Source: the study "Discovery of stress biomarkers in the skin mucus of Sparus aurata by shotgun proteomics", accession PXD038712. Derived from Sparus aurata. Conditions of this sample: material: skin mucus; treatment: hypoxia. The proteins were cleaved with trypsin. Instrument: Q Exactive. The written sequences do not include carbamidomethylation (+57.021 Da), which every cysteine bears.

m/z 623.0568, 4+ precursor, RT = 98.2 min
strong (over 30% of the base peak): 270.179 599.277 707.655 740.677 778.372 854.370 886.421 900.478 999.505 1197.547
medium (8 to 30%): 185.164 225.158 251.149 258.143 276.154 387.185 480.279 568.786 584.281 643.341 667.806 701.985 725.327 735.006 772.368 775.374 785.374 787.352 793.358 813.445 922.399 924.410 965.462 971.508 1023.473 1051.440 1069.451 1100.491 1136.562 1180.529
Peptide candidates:
1. GVLVGERDDTIHPNYRFDEEK - high
Modified residues: none
Mass error: -0.1 ppm
Explained intensity: 56%
Bonds covered: 7 of 20
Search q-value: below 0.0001
Protein match: Calpastatin (cast, A0A671UB59)
Neutral mass: 2488.198 Da
Order taken from the database: G1-V2, G5-I11, N14-E19, E20-K21
Peak annotations: [(276.154, "y2"), (1100.491, "y8"), (1197.547, "y9"), (599.277, "y9^2"), (667.806, "y10^2"), (707.655, "y17^3"), (740.677, "y18^3"), (778.372, "y19^3"), (270.179, "b3"), (258.143, "y2-18"), (387.185, "y3-18"), (1180.529, "y9-17"), (251.149, "int. IH"), (793.358, "int. PNYRFD")]